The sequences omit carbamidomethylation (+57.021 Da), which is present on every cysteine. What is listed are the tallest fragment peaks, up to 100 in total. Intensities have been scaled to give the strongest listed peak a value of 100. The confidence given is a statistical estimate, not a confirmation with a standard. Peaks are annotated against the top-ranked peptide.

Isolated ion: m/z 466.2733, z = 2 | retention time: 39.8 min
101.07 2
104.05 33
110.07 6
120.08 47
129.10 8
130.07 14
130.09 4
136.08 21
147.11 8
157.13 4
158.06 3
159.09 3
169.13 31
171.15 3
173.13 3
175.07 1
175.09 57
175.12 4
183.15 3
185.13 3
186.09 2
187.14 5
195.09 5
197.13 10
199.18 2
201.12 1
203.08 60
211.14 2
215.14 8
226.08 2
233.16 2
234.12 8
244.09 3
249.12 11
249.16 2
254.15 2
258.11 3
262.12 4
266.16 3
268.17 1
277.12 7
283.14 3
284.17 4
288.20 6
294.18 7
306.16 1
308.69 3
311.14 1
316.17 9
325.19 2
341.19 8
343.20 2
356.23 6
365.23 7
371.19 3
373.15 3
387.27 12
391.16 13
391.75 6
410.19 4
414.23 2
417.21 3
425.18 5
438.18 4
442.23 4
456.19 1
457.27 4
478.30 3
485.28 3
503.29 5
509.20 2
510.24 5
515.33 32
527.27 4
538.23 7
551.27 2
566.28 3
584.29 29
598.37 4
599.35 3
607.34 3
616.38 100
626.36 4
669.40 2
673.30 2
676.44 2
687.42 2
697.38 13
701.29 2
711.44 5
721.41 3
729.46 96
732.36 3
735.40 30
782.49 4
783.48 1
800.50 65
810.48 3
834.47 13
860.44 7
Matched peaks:
Imm-Q	101.07
Imm-M	104.05
int. AL-CO	157.13
a2	175.09
int. AL	185.13
int. LT-CO	187.14
int. LT-H2O	197.13
b2	203.08
int. LT	215.14
y2	288.20
y5²⁺	308.69
b3	316.17
int. LTQ-H2O	325.19
int. LTQ	343.20
y6-H2O²⁺	356.23
y3	387.27
y7-H2O²⁺	391.75
int. ALTQ	414.23
b4	417.21
prec-H2O²⁺	457.27
int. TQVR	485.28
y4	515.33
y5-H2O	598.37
y5-NH3	599.35
y5	616.38
y6-H2O	711.44
y6	729.46
y7-H2O	782.49
y7-NH3	783.48
y7	800.50
Rank 1: MALTQVRL - very strong, 99%
Modifications: none; Chemical formula: C40H74N12O11S; Cleavages seen: 6 of 7; Precursor neutral mass: 930.532 Da; Cleavage: one end was not made by the enzyme; Residues the ladder does not order: R7-L8

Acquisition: Recorded for this sample: run type: standard; material: synthetic tryptic peptide pool. Measured on Orbitrap Fusion ETD (HCD). Source: synthetic peptides.